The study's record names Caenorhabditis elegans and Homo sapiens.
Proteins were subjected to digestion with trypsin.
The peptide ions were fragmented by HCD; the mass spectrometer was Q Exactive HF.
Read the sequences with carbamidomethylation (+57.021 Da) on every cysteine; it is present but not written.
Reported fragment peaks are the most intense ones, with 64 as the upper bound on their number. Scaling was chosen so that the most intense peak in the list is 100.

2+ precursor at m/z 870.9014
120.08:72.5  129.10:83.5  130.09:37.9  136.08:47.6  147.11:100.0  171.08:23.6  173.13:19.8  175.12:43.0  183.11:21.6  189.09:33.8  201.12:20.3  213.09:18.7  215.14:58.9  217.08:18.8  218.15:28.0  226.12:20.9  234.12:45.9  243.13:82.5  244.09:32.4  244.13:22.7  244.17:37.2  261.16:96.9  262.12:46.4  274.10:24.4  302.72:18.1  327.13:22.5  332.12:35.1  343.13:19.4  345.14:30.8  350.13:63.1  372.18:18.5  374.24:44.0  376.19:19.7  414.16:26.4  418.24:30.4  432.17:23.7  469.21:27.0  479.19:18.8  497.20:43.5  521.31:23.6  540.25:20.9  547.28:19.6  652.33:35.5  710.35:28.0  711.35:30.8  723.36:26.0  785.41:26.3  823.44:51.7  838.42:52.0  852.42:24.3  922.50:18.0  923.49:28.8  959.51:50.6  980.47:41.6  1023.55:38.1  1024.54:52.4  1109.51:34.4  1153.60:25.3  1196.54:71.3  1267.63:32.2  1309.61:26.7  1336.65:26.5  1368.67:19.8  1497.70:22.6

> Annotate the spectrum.
147.11 = y1 +K | 652.33 = y6 | 723.36 = y7 +A | 852.42 = y8 +E | 980.47 = y10 +GA | 1109.51 = y11 +E | 1196.54 = y12 +S | 1309.61 = y13 +L | 189.09 = b2 +ST | 432.17 = b5 +GDA | 129.10 = y1-H2O | 130.09 = y1-NH3 | 171.08 = b2-H2O | 343.13 = b4-H2O | 414.16 = b5-H2O | 244.09 = int GDA | 274.10 = int TGD | 345.14 = int TGDA | 350.13 = int YDA | 136.08 = imm. Y

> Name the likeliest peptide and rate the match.
STGDALSEGAEAGYDAVK
Certainty: 99%

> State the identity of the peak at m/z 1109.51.
At m/z 1109.51: y11, corresponding to the last 11 residues (EGAEAGYDAVK), charge 1+.

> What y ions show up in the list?
y1, y6, y7, y8, y10, y11, y12 and y13.

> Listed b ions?
b2 and b5.

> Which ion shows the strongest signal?
m/z 147.11 represents y1, namely the last residue (K), charge 1+.